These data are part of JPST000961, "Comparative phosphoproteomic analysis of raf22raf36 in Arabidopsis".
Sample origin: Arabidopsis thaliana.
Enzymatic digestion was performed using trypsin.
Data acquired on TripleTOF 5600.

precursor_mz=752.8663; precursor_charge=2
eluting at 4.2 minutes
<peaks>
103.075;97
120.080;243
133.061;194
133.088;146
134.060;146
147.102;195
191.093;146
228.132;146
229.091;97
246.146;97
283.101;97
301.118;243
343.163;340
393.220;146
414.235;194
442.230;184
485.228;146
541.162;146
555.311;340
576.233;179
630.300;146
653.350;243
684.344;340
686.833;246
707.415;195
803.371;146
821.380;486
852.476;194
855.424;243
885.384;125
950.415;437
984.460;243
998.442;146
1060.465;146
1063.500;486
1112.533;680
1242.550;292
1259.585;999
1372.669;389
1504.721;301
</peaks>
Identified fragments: 133.061 = y1+ +N | 821.380 = y8+ | 950.415 = y9+ +E | 1063.500 = y10+ +L | 228.132 = b2+ +LN | 442.230 = b4+ +VD | 555.311 = b5+ +L | 684.344 = b6+ +E | 1372.669 = b13+ | 686.833 = b13++ | 803.371 = y8-H2O+ | 1259.585 = y12-H2O+ | 630.300 = y12-H2O++ | 414.235 = a4+ | 1504.721 = p+
Possible identities:
  LNVDLEAAKMAESN - 0.45